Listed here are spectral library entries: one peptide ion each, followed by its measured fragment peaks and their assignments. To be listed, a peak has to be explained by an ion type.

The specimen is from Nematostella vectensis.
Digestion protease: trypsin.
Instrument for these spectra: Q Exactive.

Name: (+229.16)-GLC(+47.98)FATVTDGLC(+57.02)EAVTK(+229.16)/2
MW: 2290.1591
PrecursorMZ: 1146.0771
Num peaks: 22
230.167 377 cleaved tag
287.188 206 b1+
361.113 65 internal-C(+57.02)EA
372.276 246 a2+
376.271 431 y1+
400.271 814 b2+
477.317 610 y2+
551.263 999 b3+
576.384 259 y3+
647.420 255 y4+
670.335 151 a4+
698.329 370 b4+
769.365 60 b5+
776.461 91 y5+
852.401 102 b6-H2O+
936.490 162 y6+
1106.594 298 y8+
1221.620 99 y9+
1322.666 255 y10+
1421.732 111 y11+
1522.780 98 y12+
1593.813 136 y13+
Certainty: probable, 90%

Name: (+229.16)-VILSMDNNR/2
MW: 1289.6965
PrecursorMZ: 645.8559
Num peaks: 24
104.053 105 imm M
112.087 117 imm R-NH3
158.092 105 y1-NH3+
175.118 396 y1+
230.169 999 cleaved tag
272.134 119 y2-NH3+
289.160 62 y2+
301.242 393 a1+
329.237 618 b1+
386.176 138 y3-NH3+
403.203 782 y3+
414.326 55 a2+
442.321 387 b2+
555.404 262 b3+
624.426 68 b4-H2O+
636.846 42 precursor-H2O++
637.340 90 precursor-NH3++
642.436 247 b4+
736.301 148 y6+
773.475 86 b5+
849.385 220 y7+
888.502 331 b6+
962.468 406 y8+
1002.546 70 b7+
Certainty: secure, 99%